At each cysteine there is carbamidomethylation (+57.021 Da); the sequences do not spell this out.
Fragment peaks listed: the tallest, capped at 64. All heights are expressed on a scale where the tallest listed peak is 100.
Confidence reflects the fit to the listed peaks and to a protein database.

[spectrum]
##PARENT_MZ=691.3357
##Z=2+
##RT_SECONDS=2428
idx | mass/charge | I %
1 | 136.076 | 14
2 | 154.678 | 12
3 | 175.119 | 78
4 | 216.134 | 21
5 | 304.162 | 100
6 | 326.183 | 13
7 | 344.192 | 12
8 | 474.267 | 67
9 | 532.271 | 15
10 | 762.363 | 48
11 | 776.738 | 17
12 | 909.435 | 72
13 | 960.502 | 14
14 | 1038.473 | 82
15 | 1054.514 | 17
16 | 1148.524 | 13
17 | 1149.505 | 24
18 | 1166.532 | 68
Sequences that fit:
1. SKQEFTELDER 0.99
Elemental formula: C58H92N16O23
Mass error: +3.4 ppm
Bonds covered: 7 of 10
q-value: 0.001
Protein match: Uncharacterized protein (KK1_040950, A0A151R5T0)
Organism: Cajanus cajan
Neutral mass: 1380.657 Da
Cleavage: one end was not made by the enzyme
Explained peaks:
304.162,y2
1038.473,y8
175.119,y1
909.435,y7
1166.532,y9
762.363,y6
1149.505,y9-NH3
216.134,b2
532.271,y4
326.183,b3-H2O
1148.524,y9-H2O
344.192,b3

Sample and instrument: The biological material was derived from Cajanus cajan. Conditions of this sample: material: leaf. Enzyme: trypsin. MS instrument: Q Exactive HF.